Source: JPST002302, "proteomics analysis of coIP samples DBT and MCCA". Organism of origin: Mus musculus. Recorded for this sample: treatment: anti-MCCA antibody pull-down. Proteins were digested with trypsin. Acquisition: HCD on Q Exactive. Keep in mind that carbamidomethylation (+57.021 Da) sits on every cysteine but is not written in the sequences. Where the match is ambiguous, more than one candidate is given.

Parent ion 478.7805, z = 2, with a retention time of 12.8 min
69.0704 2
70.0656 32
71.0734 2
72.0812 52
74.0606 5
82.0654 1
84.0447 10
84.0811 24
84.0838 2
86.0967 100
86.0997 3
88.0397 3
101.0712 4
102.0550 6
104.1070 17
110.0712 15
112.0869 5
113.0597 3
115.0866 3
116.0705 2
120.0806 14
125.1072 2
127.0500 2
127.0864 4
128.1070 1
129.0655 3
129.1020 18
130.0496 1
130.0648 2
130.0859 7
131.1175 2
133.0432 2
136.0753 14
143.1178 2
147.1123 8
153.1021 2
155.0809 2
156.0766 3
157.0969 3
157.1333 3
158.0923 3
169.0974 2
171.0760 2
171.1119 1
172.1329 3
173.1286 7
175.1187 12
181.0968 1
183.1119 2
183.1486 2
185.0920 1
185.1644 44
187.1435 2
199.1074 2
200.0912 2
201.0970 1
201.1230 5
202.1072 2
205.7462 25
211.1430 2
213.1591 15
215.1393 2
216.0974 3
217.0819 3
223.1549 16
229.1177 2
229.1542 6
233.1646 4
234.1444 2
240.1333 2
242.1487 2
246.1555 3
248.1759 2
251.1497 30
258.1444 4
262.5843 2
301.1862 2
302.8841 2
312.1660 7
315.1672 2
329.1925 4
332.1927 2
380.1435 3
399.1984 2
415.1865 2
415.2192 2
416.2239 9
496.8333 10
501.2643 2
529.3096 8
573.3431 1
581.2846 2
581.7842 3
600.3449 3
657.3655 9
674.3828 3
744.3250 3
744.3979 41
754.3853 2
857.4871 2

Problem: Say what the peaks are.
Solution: 175.12 (y1) | 329.19 (y3) | 416.22 (y4) | 529.31 (y5) | 600.34 (y6) | 657.37 (y7) | 744.40 (y8) | 857.49 (y9) | 213.16 (b2) | 158.09 (y1-NH3) | 312.17 (y3-NH3) | 399.20 (y4-NH3) | 185.16 (a2) | 101.07 (int(GA-CO)) | 127.09 (int(PG-CO)) | 129.07 (int(GA)) | 155.08 (int(PG)) | 157.10 (int(SP-CO)) | 173.13 (int(LS-CO)) | 183.11 (int(LS-H2O)) | 185.09 (int(SP)) | 201.12 (int(LS)) | 216.10 (int(SGA)) | 240.13 (int(LSG-H2O)) | 242.15 (int(GAL)) | 258.14 (int(LSG)) | 70.07 (imm. P) | 72.08 (imm. V) | 86.10 (imm. L/I) | 112.09 (imm. R-NH3)

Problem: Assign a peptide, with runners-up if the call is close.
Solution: VLSGALSPGR
Assignment confidence: 0.99